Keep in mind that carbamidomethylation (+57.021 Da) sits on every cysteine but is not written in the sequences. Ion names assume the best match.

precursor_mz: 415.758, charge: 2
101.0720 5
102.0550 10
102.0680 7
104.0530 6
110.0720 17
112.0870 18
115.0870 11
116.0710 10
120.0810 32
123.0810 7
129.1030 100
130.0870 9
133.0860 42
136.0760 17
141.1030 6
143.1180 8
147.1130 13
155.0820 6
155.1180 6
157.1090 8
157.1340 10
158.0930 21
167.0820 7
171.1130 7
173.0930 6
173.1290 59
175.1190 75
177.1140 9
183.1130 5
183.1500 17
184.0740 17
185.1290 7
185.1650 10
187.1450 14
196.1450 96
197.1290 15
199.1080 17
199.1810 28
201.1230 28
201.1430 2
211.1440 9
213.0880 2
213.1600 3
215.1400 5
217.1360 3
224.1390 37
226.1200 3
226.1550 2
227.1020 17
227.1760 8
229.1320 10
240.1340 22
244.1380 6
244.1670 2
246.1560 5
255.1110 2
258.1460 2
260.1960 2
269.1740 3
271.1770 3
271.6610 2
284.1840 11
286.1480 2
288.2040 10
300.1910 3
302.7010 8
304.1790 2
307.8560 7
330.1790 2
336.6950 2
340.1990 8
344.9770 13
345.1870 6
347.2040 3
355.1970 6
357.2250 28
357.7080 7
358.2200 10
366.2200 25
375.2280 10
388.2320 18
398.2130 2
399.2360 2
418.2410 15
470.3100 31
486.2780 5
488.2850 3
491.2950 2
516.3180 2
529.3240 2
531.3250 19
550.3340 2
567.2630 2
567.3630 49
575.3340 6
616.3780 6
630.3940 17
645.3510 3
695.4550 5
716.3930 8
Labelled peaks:
  175.1190 y1 +R
  246.1560 y2 +A
  347.2040 y3 +T
  418.2410 y4 +A
  531.3250 y5 +L
  630.3940 y6 +V
  201.1230 b2 +SI
  300.1910 b3 +V
  157.1090 y1-H2O
  158.0930 y1-NH3
  229.1320 y2-NH3
  330.1790 y3-NH3
  183.1130 b2-H2O
  173.1290 a2
  112.0870 Imm-R-NH3
Peptide call: SIVLATAR - 99%
PTMs: none
Formula: C36H67N11O11
Explained intensity: 22%
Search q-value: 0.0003
Protein match: Small ribosomal subunit protein mS42 (rsm26, Q7S2H6)
Location: 98-105
Observed mass: 829.501 Da

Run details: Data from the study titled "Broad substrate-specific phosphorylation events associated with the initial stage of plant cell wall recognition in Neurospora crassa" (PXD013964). Sample source (organism): Neurospora crassa. Recorded for this sample: strain: FGSC 2489; genotype: wild type; medium: Vogel's salts, pre-grown on 2% sucrose; treatment: glucomannodextrins; dose: 2 mM; time: 2 minute; extract: IMAC phosphopeptide enrichment. Digest: trypsin. Analysis was carried out on Q Exactive.